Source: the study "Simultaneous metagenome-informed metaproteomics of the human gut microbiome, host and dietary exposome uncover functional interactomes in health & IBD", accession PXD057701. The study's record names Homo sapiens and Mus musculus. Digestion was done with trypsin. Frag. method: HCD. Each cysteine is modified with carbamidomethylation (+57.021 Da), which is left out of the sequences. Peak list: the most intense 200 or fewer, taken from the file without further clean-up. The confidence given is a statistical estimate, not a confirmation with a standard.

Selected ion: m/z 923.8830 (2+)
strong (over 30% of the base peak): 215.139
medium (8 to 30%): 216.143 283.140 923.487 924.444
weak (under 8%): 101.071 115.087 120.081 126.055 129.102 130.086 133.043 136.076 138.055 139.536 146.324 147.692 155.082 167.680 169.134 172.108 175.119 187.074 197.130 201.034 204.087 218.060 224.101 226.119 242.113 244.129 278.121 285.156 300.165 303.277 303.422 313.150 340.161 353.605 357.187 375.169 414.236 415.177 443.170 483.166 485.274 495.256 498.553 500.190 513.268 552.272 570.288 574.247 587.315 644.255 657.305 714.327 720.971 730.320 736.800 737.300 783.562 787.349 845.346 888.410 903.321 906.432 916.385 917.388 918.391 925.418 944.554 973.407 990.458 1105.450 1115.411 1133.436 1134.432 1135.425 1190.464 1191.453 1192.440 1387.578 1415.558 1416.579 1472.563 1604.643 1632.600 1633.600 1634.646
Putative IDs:
  APGSSLGCGEGCGPQGCPV (0.99)
Modified residues: only the fixed ones | Monoisotopic mass: 1845.7444 Da | Precursor mass error: +3.8 ppm | Bonds covered: 13 of 18 | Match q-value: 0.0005 | Peptide ends: one end was not made by the enzyme
Annotated peaks:
  101.071 imm Q
  133.043 imm C(cam)
  155.082 PG internal
  197.130 y2-H2O+
  215.139 y2+
  216.143 y2+ isotope
  218.060 GC internal
  224.101 PGS-H2O internal
  226.119 b3+
  242.113 PGS internal
  283.140 GPQ internal
  285.156 a4+
  313.150 b4+
  340.161 GPQG internal
  375.169 y3+
  443.170 CGPQ internal
  485.274 a6+
  495.256 b6-H2O+
  513.268 b6+
  552.272 b7-H2O+
  570.288 b7+
  657.305 y6+
  714.327 y7+
  730.320 b8+
  787.349 b9+
  916.385 b10+
  917.388 b10+ isotope
  918.391 b10+ 2nd isotope
  973.407 b11+
  1133.436 b12+
  1134.432 b12+ isotope
  1190.464 b13+
  1387.578 a15+
  1415.558 b15+